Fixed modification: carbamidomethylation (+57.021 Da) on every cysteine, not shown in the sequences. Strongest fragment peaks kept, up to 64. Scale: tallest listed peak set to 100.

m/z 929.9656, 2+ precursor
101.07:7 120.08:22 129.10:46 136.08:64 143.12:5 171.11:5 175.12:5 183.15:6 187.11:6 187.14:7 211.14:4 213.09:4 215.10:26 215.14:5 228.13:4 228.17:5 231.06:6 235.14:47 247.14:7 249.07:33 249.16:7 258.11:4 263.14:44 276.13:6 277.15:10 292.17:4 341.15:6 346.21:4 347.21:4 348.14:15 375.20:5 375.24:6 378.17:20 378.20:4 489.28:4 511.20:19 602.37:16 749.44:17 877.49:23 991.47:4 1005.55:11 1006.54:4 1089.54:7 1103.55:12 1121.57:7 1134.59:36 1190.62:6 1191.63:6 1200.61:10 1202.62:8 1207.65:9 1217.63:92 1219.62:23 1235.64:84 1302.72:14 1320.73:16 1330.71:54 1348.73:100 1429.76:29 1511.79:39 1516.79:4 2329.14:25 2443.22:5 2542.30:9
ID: KVFGGLFQQETIYVDD
Conf.: 0.99
Modifications: none
Elemental formula: C86H127N19O27
Calculated mass: 1857.9149 Da
Precursor mass error: +1.0 ppm
Explained intensity: 78%
Bonds covered: 12 of 15
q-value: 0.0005
Assignments: [(249.07, "y2"), (348.14, "y3"), (511.20, "y4"), (228.17, "b2"), (375.24, "b3"), (489.28, "b5"), (602.37, "b6"), (749.44, "b7"), (877.49, "b8"), (1005.55, "b9"), (1134.59, "b10"), (1235.64, "b11"), (1348.73, "b12"), (1511.79, "b13"), (231.06, "y2-H2O"), (211.14, "b2-NH3"), (1217.63, "b11-H2O"), (1330.71, "b12-H2O"), (1207.65, "a11"), (1320.73, "a12"), (143.12, "internal-GL-CO"), (171.11, "internal-GL"), (187.11, "internal-VD-CO"), (187.14, "internal-TI-CO"), (215.10, "internal-VD"), (215.14, "internal-TI"), (228.13, "internal-GGL"), (235.14, "internal-YV-CO"), (247.14, "internal-VF"), (249.16, "internal-IY-CO"), (258.11, "internal-QE"), (263.14, "internal-YV"), (276.13, "internal-FQ"), (277.15, "internal-IY"), (375.20, "internal-FGGL"), (378.17, "internal-YVD"), (378.20, "internal-TIY"), (101.07, "imm(Q)"), (120.08, "imm(F)"), (136.08, "imm(Y)")]

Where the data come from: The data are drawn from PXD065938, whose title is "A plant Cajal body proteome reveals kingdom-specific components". organism=Nicotiana benthamiana. The sample: material: leaf nuclear fractions and isolated Cajal bodies; extract: fluorescence-activated sorted nuclei and particles, crosslink reversed; method: label-free, Orbitrap Exploris 480, top20 HCD; pooled peak list. Proteins were subjected to digestion with trypsin. Fragment m/z values are singly charged equivalents where a charge could be assigned, and as recorded otherwise.